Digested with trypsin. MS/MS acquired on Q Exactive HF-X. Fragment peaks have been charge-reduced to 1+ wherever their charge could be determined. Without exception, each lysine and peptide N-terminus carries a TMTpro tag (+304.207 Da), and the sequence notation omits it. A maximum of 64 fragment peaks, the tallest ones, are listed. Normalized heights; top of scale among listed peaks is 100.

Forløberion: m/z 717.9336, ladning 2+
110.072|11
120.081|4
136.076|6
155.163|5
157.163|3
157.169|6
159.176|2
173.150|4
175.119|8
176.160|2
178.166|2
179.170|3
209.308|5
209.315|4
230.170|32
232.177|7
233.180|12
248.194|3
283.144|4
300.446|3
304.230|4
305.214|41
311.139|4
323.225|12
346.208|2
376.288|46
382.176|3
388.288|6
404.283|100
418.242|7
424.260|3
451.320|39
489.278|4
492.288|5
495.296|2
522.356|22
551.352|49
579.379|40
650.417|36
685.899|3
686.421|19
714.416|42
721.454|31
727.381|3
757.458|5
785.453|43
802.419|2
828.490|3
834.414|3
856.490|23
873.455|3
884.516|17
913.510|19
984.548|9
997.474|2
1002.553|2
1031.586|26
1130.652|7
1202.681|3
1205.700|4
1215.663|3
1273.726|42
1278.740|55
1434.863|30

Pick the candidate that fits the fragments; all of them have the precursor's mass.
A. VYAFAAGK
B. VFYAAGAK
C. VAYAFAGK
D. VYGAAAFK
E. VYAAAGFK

Option B. The matched b and y ions number 8 for A, 14 for B, 6 for C, 4 for D and 4 for E.

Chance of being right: 0.99
Identified fragments: {"120.081": "F immonium", "136.076": "Y immonium", "283.144": "int FY-CO", "305.214": "cleaved tag", "311.139": "int FY", "376.288": "a1", "382.176": "int FYA", "404.283": "b1", "451.320": "y1", "522.356": "y2", "551.352": "b2", "579.379": "y3", "650.417": "y4", "686.421": "a3", "714.416": "b3", "721.454": "y5", "757.458": "a4", "785.453": "b4", "828.490": "a5", "856.490": "b5", "884.516": "y6", "913.510": "b6", "984.548": "b7", "1031.586": "y7", "1434.863": "precursor"}